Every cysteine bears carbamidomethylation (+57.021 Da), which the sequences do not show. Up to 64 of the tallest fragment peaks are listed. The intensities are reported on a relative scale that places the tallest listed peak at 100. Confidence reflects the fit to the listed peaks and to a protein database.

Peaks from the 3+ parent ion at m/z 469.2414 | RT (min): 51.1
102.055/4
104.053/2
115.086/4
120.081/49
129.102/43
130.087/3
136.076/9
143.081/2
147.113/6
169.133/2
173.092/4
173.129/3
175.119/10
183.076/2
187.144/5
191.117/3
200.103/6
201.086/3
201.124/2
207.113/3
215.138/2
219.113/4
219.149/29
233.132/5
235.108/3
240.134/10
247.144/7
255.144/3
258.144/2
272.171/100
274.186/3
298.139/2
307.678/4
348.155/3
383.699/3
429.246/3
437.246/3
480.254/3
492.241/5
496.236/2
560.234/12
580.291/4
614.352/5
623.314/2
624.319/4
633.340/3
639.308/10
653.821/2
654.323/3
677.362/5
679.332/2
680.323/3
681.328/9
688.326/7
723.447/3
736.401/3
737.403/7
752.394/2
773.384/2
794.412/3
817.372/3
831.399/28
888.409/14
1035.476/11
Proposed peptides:
1) VFAEKPAEFDPR [almost certain, 99%]
Modified residues: none
Monoisotopic mass: 1404.7038 Da
Precursor mass error: -1.0 ppm
Bonds covered: 6 of 11
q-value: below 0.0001
Order taken from the database: A3-E4, P6-D10
Peak identities: 272.171 is y2+, 120.081 is imm(F), 219.149 is a2+, 831.399 is y7+, 560.234 is internal PAEFD, 175.119 is y1+, 240.134 is internal EK-H2O, 247.144 is b2+, 102.055 is imm(E), 173.092 is internal AE-CO, 219.113 is internal FA, 580.291 is y10++, 201.086 is internal AE, 191.117 is internal FA-CO, 348.155 is internal FAE, 255.144 is y2-NH3+, 480.254 is y8++, 654.323 is y11++ iso1, 653.821 is y11++, 258.144 is internal EK, 298.139 is internal PAE, 183.076 is internal AE-H2O

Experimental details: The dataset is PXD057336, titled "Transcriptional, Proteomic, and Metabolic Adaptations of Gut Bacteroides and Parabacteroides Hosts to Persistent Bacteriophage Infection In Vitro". The sample was digested using trypsin. Tandem mass spectra were obtained on Orbitrap Exploris 480 by means of HCD fragmentation.